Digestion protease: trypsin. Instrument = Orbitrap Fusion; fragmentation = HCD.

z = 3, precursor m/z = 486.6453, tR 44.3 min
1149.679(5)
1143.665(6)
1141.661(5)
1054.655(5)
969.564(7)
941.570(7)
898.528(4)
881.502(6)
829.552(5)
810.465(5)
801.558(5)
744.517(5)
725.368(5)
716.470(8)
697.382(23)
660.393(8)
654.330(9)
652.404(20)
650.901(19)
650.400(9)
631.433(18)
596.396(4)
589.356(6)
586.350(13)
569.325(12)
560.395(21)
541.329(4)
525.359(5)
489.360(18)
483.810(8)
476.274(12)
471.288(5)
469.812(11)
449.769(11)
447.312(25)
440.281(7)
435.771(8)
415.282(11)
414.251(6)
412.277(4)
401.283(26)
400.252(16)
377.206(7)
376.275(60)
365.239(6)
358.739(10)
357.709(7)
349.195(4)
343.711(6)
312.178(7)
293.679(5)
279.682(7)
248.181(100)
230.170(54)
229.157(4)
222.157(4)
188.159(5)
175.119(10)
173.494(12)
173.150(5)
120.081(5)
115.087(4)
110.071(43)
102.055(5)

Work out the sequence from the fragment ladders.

The neutral mass calculated from the precursor m/z 486.6453 and charge 3+ is 1456.914 Da.

y series | from C-terminus | start H2O + H+ (19.018):
y1 376.275: +357.257 = K(+229.16)
y2 489.360: +113.085 = L/I
y3 560.395: +71.035 = A
y4 631.433: +71.038 = A
y5 744.517: +113.084 = L/I
MH+ minus the last y ion: 713.40 = a stretch of undetermined residues

From a start of one proton (1.007), the b ions read from the N-terminal end:
b? 586.350: +585.343 = a stretch of undetermined residues
b? 898.528: +312.178 = a stretch of undetermined residues
b? 969.564: +71.036 = A
Interval from the last b ion to the full peptide (MH+ less H2O): 470.35 = possibly K(+229.16) + L/I

The complement of y 744.517 lies 128.06 from b 586.350: Q

So far the sequence reads [585.343]QLAALK[TMT6plex], with masses in place of the unread parts. I and L are not distinguished.

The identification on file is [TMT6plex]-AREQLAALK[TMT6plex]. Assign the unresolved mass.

585.343: [TMT6plex]-ARE, 585.344 by calculation
Peptide mass: 1456.913 Da (calculated).

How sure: 99%
What each peak is: 102.055 immonium E, 229.157 b2^2+, 230.170 tag ion, 293.679 b3^2+, 349.195 b4-NH3^2+, 357.709 b4^2+, 376.275 y1, 414.251 b5^2+, 440.281 b2-NH3, 449.769 b6^2+, 489.360 y2, 560.395 y3, 569.325 b3-NH3, 586.350 b3, 631.433 y4, 697.382 b4-NH3, 744.517 y5, 810.465 b5-NH3, 881.502 b6-NH3, 898.528 b6, 941.570 a7, 969.564 b7